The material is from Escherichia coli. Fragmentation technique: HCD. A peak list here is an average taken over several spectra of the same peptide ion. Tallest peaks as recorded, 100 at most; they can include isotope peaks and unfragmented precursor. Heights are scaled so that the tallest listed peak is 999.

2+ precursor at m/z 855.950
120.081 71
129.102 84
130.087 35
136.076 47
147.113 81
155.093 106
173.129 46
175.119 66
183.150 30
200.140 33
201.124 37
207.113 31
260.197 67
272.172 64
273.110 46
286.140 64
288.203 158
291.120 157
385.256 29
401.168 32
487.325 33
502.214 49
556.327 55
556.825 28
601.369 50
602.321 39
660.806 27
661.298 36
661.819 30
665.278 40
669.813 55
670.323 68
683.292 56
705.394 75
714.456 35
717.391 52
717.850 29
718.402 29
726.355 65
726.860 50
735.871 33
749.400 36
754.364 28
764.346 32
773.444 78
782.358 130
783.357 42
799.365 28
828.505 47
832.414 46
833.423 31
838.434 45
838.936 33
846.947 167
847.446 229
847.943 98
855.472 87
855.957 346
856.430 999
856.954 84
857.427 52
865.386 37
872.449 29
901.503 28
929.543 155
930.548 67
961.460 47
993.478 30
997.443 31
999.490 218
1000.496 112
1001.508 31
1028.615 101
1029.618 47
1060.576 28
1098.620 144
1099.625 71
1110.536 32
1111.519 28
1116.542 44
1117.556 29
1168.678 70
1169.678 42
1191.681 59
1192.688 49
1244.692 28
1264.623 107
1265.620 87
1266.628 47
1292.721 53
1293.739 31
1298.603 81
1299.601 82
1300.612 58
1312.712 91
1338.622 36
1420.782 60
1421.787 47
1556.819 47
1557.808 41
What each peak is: 147.113 = y1 | 260.197 = y2 | 487.325 = y4 | 601.369 = y5 | 714.456 = y6 | 828.505 = y7 | 929.543 = y8 | 1028.615 = y9 | 1191.681 = y10 | 1292.721 = y11 | 1420.782 = y12 | 291.120 = b2 | 683.292 = b5 | 782.358 = b6 | 997.443 = b8 | 1110.536 = b9 | 1338.622 = b11 | 669.813 = b11²⁺ | 726.355 = b12²⁺ | 129.102 = y1-H2O | 130.087 = y1-NH3 | 1556.819 = y13-NH3 | 273.110 = b2-H2O | 401.168 = b3-H2O | 502.214 = b4-H2O | 665.278 = b5-H2O | 764.346 = b6-H2O | 660.806 = b11-H2O²⁺ | 661.298 = b11-NH3²⁺ | 717.850 = b12-NH3²⁺ | 754.364 = a6 | 846.947 = precursor-H2O²⁺ | 847.446 = precursor-NH3²⁺ | 855.957 = precursor²⁺ | 173.129 = internal-VT-CO | 201.124 = internal-VT | 136.076 = immonium Y | 670.323 = b11²⁺ isotope | 726.860 = b12²⁺ isotope | 783.357 = b6 isotope | 847.943 = precursor-NH3²⁺ isotope | 930.548 = y8 isotope | 1029.618 = y9 isotope | 1192.688 = y10 isotope | 1293.739 = y11 isotope | 1421.787 = y12 isotope | 1557.808 = y13-NH3 isotope
Peptide matches:
  HH[Oxidation]QTYVTNLNNLIK [65%]
  H[Oxidation]HQTYVTNLNNLIK [30%]